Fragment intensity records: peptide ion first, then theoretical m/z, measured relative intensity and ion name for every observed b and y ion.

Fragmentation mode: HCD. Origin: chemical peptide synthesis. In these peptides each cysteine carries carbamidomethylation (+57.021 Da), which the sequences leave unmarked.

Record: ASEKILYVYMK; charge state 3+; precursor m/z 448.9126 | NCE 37
147.11 929 y1
159.08 190 b2
278.15 999 y2
288.12 40 b3
416.21 190 b4
441.22 949 y3
529.30 569 b5
540.29 490 y4
642.38 230 b6
703.35 260 y5
805.45 50 b7
816.43 230 y6
929.52 100 y7
1057.61 20 y8

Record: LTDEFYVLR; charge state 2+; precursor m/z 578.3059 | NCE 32
175.12 120 y1
215.14 220 b2
288.20 90 y2
330.17 50 b3
387.27 130 y3
459.21 30 b4
550.33 330 y4
697.40 410 y5
826.45 330 y6
941.47 999 y7
1042.52 430 y8

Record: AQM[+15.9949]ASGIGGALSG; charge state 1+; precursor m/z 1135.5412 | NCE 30
200.10 470 b2
347.14 949 b3
418.18 639 b4
505.21 370 b5
562.23 749 b6
631.34 290 y8
675.31 999 b7
718.37 450 y9
732.33 280 b8
789.36 310 b9
860.39 639 b10

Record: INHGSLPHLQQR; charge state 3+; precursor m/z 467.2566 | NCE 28
175.12 122 y1
228.13 143 b2
303.18 61 y2
341.19 82 y5^2+
365.19 183 b3
389.72 571 y6^2+
428.72 163 b8^2+
431.24 367 y3
446.26 61 y7^2+
485.27 41 b9^2+
489.78 41 y8^2+
518.29 897 y9^2+
544.32 693 y4
586.82 999 y10^2+
622.33 102 b6
643.84 245 y11^2+
681.38 224 y5
719.38 41 b7
778.43 367 y6
978.55 61 y8
1035.57 82 y9

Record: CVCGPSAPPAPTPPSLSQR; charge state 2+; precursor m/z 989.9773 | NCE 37
175.12 60 y1
260.11 150 b2
303.18 30 y2
390.21 50 y3
420.14 110 b3
477.16 30 b4
491.77 30 y9^2+
503.29 30 y4
575.81 20 y11^2+
590.33 30 y5
624.34 350 y12^2+
687.38 50 y6
732.28 20 b7
784.43 380 y7
885.48 30 y8
982.53 370 y9
997.42 10 b10
1053.57 70 y10
1150.62 230 y11
1247.67 999 y12
1318.71 50 y13
1405.74 20 y14
1502.80 50 y15
1559.82 50 y16
1719.85 20 y17

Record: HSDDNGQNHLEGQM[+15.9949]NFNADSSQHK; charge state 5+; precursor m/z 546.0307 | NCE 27
147.11 90 y1
225.10 70 b2
284.17 80 y2
285.10 40 b5^2+
293.65 260 y5^2+
313.61 110 b6^2+
340.13 50 b3
351.16 50 y6^2+
386.68 210 y7^2+
432.19 150 y11^3+
435.51 40 b12^3+
443.70 509 y8^2+
455.15 350 b4
499.26 100 y4
503.19 240 b9^2+
517.24 500 y9^2+
527.21 130 b14^3+
559.73 190 b10^2+
569.20 100 b5
574.26 639 y10^2+
586.29 290 y5
614.25 80 b16^3+
624.26 519 b11^2+
626.22 90 b6
647.78 390 y11^2+
652.26 140 b17^3+
652.77 729 b12^2+
658.29 40 y17^3+
675.94 50 b18^3+
701.32 380 y6
716.80 999 b13^2+
772.36 300 y7
790.31 150 b14^2+
847.33 130 b15^2+
868.32 40 b8
886.40 270 y8

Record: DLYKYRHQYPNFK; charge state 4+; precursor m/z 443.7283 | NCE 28
147.11 130 y1
229.12 120 b2
253.14 150 y4^2+
294.18 110 y2
326.17 10 b7^3+
334.67 20 y5^2+
368.86 90 b8^3+
398.70 10 y6^2+
408.22 150 y3
418.21 20 y9^3+
420.22 20 b6^2+
423.21 80 b9^3+
455.56 20 b10^3+
460.91 70 y10^3+
488.75 170 b7^2+
505.28 689 y4
515.27 999 y11^3+
545.28 30 y8^2+
552.78 539 b8^2+
552.96 120 y12^3+
626.81 240 y9^2+
634.31 180 b9^2+
668.34 40 y5
682.84 20 b10^2+
690.86 90 y10^2+
739.86 90 b11^2+
772.39 30 y11^2+
839.44 20 b6

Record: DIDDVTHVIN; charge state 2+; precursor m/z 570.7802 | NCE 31
133.06 999 y1
229.12 644 b2
246.14 161 y2
344.15 161 b3
398.68 32 b7^2+
459.17 161 b4
482.27 161 y4
583.32 193 y5
682.39 129 y6
796.35 258 b7
797.42 129 y7
895.42 774 b8
912.44 902 y8
1008.50 322 b9

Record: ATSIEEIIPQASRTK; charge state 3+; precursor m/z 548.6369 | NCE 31
147.11 20 y1
173.09 130 b2
260.12 10 b3
394.22 430 y7^2+
450.77 60 y8^2+
491.29 30 y4
507.31 40 y9^2+
562.33 90 y5
571.83 90 y10^2+
631.29 20 b6
636.35 270 y11^2+
690.39 60 y6
692.89 90 y12^2+
736.41 250 y13^2+
744.38 20 b7
786.93 40 y14^2+
787.44 999 y7
900.53 130 y8
1013.61 50 y9
1142.65 30 y10
1271.70 30 y11

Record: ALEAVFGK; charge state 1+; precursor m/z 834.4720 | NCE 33
147.11 140 y1
185.13 460 b2
204.13 300 y2
314.17 669 b3
351.20 999 y3
385.21 979 b4
450.27 230 y4
484.28 250 b5
521.31 210 y5
631.34 30 b6
650.35 150 y6
688.37 40 b7

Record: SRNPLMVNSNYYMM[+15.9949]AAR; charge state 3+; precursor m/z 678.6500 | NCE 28
175.12 245 y1
244.14 70 b2
246.16 70 y2
284.66 70 b5^2+
317.19 158 y3
350.18 140 b6^2+
358.18 193 b3
461.20 70 y7^2+
464.23 263 y4
500.26 70 b9^2+
568.32 491 b5
595.27 876 y5
638.81 298 b11^2+
699.36 981 b6
758.33 999 y6
798.43 579 b7
912.47 333 b8
921.40 403 y7
999.50 140 b9
1035.44 193 y8
1113.55 526 b10
1122.47 228 y9
1236.51 140 y10
1276.61 70 b11

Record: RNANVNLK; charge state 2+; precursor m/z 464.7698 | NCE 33
147.11 519 y1
260.20 240 y2
271.15 40 b2
335.17 70 b6^2+
342.19 40 b3
374.24 50 y3
456.23 310 b4
555.30 450 b5
669.34 999 b6
782.43 220 b7

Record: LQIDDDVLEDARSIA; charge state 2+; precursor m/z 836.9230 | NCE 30
203.14 10 y2
242.15 999 b2
355.23 90 b3
446.27 60 y4
470.26 30 b4
517.31 310 y5
585.29 30 b5
632.34 170 y6
692.34 10 b12^2+
700.31 50 b6
735.86 20 b13^2+
761.38 270 y7
799.38 50 b7
874.46 440 y8
912.47 20 b8
973.53 190 y9
1088.56 150 y10
1203.59 170 y11
1318.61 440 y12
1431.70 559 y13

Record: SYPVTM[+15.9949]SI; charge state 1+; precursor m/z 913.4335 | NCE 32
219.13 40 y2
251.10 110 b2
348.16 260 b3
366.17 150 y3
447.22 50 b4
467.22 320 y4
548.27 60 b5
566.29 20 y5
663.34 999 y6
695.31 20 b6
826.40 20 y7